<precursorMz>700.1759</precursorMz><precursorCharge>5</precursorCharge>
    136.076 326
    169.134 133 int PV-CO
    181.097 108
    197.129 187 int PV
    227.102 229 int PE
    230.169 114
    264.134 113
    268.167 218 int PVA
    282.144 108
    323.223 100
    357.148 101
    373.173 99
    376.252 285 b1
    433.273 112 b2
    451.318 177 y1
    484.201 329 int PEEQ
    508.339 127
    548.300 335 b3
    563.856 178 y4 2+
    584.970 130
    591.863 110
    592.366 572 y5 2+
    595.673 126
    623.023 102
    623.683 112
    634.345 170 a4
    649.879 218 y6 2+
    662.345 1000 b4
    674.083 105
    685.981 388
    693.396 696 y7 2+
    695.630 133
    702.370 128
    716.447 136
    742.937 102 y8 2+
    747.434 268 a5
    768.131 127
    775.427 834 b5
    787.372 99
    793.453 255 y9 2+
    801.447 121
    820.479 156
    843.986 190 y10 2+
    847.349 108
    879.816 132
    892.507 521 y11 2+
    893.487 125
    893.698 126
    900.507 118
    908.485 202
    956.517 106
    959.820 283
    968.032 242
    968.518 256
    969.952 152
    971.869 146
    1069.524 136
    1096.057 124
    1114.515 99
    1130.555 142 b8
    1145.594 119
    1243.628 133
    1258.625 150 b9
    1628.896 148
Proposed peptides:
1. (tmtpro)-AGDNIPEEQPVASTPTTVSDGENK(tmtpro)K(tmtpro) [near certain, 99%]
Modifications: a TMTpro tag on the N-terminus, a TMTpro tag on K24 and a TMTpro tag on K25; Theoretical neutral mass: 3495.8515 Da; Error: -2.4 ppm; Share of listed intensity explained: 55%; Residues whose order the peaks leave open: P6-E8, P10-T14, E22-K24

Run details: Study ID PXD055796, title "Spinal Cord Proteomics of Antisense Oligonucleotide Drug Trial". Sample species: Homo sapiens. Sample conditions: run type: fraction series; material: spinal cord tissue; extract: high-pH reversed-phase peptide fraction; fraction: 58. Proteolytic enzyme: trypsin. MS2 spectra: HCD, acquired on Orbitrap Astral.